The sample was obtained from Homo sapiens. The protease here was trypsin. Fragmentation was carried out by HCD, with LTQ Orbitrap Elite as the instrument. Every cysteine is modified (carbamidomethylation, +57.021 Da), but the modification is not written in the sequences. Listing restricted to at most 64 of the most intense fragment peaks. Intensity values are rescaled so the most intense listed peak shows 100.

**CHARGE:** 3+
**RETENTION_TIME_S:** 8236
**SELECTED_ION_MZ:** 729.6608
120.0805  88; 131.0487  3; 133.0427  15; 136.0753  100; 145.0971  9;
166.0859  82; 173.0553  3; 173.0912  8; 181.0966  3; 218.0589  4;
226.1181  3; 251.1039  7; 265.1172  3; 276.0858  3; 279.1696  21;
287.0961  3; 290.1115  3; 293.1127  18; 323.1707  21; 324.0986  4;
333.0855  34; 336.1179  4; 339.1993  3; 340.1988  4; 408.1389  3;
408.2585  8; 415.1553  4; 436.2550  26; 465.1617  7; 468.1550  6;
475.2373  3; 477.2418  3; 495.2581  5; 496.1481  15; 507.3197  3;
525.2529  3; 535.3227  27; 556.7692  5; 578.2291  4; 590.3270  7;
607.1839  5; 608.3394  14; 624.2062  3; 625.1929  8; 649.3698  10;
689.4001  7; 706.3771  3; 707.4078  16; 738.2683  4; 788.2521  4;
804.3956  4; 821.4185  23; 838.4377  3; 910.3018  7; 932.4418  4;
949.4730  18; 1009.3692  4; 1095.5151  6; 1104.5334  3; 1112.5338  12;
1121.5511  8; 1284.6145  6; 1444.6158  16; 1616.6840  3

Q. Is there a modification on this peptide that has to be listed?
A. No reportable modification.

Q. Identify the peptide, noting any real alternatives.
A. ATPPQIVNGDQYCGDYELF [secure, 99%]

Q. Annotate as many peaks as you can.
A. immonium Y at 136.0753, immonium F at 120.0805, y1 at 166.0859, internal CGD at 333.0855, internal PPQIV at 535.3227, internal PPQI at 436.2550, internal PPQ at 323.1707, y2 at 279.1696, internal YE at 293.1127, b7 at 707.4078, internal YCGD at 496.1481, immonium C(cam) at 133.0427, b6 at 608.3394, internal PPQIVN at 649.3698, a2 at 145.0971, b2 at 173.0912, b11 at 1121.5511, b6-H2O at 590.3270, b7-H2O at 689.4001, internal GDYE at 465.1617, b12 at 1284.6145, b5 at 495.2581, internal CG at 218.0589, internal NGDQ at 415.1553, internal GDY at 336.1179, internal YC at 324.0986, b11-NH3 at 1104.5334, internal DYE at 408.1389, internal GD at 173.0553, b15 at 1616.6840, internal NGD at 287.0961, internal YE-CO at 265.1172, internal PQI at 339.1993, internal PQ at 226.1181, b5-H2O at 477.2418